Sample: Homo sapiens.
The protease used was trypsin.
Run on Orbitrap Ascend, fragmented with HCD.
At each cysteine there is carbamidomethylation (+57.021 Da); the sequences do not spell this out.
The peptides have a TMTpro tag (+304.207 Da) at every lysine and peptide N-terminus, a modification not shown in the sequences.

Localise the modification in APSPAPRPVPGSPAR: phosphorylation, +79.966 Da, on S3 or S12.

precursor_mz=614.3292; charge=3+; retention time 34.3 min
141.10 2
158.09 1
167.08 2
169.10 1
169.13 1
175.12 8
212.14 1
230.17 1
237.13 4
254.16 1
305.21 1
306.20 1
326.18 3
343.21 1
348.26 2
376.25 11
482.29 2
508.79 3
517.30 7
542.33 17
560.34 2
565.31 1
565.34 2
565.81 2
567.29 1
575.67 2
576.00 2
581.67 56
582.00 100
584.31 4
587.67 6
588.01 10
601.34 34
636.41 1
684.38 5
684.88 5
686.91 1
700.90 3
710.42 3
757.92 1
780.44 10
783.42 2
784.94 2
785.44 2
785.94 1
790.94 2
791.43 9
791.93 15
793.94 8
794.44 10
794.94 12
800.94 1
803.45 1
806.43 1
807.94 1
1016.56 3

The evidence from y10 2+ at 517.30, y12 2+ at 601.34 and y8 at 780.44 fits S3 and not S12. Answer: S3 (APS[Phospho]PAPRPVPGSPAR).

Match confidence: 0.99
Interpreted peaks:
mz,ion
141.10,int(PA-CO)
158.09,y1-NH3
169.10,int(PA)
175.12,y1
254.16,int(PR)
305.21,cleaved tag
326.18,y3-NH3
343.21,y3
348.26,a1
376.25,b1
482.29,b7-H3PO4 2+
508.79,y10-NH3 2+
517.30,y10 2+
542.33,b3-H3PO4
567.29,y6-NH3
581.67,parent-H3PO4 3+
582.00,parent-H3PO4 3+ isotope
584.31,y6
601.34,y12 2+
684.38,y14-H3PO4 2+
684.88,y14-H3PO4 2+ isotope
700.90,b12-H3PO4 2+
710.42,b5-H3PO4
780.44,y8
784.94,b14-H3PO4 2+
785.44,b14-H3PO4 2+ isotope
1016.56,y10-NH3